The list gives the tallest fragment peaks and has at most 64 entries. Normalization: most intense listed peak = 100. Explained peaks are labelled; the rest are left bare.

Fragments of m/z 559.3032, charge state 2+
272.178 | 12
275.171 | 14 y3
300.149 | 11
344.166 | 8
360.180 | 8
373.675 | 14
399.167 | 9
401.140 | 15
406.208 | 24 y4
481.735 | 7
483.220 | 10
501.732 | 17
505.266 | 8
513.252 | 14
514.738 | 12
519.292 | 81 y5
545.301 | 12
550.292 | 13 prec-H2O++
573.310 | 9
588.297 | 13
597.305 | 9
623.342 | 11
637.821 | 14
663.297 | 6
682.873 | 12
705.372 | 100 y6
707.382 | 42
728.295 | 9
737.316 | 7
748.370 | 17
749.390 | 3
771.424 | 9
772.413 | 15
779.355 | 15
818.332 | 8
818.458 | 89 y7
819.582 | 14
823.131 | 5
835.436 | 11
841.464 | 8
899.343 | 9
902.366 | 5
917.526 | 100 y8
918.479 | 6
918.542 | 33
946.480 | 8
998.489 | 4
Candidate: AEVLWLMGAK (confidence 0.99)
Chemical formula: C52H84N12O13S
Theoretical neutral mass: 1116.6002 Da
Error: -7.4 ppm
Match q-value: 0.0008
Species: Mus musculus

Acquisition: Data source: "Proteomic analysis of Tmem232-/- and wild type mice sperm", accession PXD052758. The biological source of the sample is Mus musculus. Sample details: material: sperm from caudal epididymis; time: 8 weeks old; multiplexed genotypes: Tmem232 knockout and wild type. Proteolytic enzyme: trypsin. Measurements were performed with timsTOF Pro as the instrument. Multiply charged fragments may be listed at their singly charged m/z, since the data were charge-deconvoluted.